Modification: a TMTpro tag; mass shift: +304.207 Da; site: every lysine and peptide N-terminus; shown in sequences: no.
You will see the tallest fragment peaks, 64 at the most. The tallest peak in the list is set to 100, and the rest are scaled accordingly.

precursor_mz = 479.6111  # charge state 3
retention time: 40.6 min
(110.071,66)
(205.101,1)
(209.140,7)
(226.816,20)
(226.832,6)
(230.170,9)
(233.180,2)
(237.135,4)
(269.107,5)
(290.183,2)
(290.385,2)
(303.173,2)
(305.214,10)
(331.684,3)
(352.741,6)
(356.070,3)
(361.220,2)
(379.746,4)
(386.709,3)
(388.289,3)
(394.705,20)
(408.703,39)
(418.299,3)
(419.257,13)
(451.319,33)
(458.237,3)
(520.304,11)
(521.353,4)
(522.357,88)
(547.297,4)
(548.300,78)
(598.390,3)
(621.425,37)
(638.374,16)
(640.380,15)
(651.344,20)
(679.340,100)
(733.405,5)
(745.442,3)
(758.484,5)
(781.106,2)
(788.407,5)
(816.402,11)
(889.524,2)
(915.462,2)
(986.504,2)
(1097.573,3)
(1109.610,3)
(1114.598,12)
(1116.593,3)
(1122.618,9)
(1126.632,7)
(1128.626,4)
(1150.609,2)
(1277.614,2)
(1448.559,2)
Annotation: {"451.32": "y1 +K", "522.36": "y2 +A", "621.43": "y3 +V", "758.48": "y4 +H", "379.75": "y4²⁺", "889.52": "y5 +M", "419.26": "b1 +N", "548.30": "b2 +E", "679.34": "b3 +M", "816.40": "b4 +H", "408.70": "b4²⁺", "915.46": "b5 +V", "458.24": "b5²⁺", "986.50": "b6 +A", "520.30": "a2", "651.34": "a3", "788.41": "a4", "209.14": "int(HV-CO)", "237.14": "int(HV)", "269.11": "int(MH)", "110.07": "imm(H)", "305.21": "whole tag"}
Top hit: NEMHVAK
Match confidence: firm, 99%
Error: +0.8 ppm; Matched intensity: 75%; Bond coverage: 6 of 6; From protein: tRNA (guanine-N(1)-)-methyltransferase C-terminal domain-containing protein (Bd2118, Q6ML98); Species: Bdellovibrio bacteriovorus; Measured neutral mass: 1435.811 Da

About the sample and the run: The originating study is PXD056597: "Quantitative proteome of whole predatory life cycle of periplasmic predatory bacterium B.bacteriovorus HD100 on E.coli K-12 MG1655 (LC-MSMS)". Sample species: Bdellovibrio bacteriovorus HD100. The sample: strain: HD100 and K-12 MG1655; material: cell pellet; genotype: wild type; medium: Ca/HEPES buffer. Proteolysis: trypsin. Instrument | Orbitrap Fusion Lumos.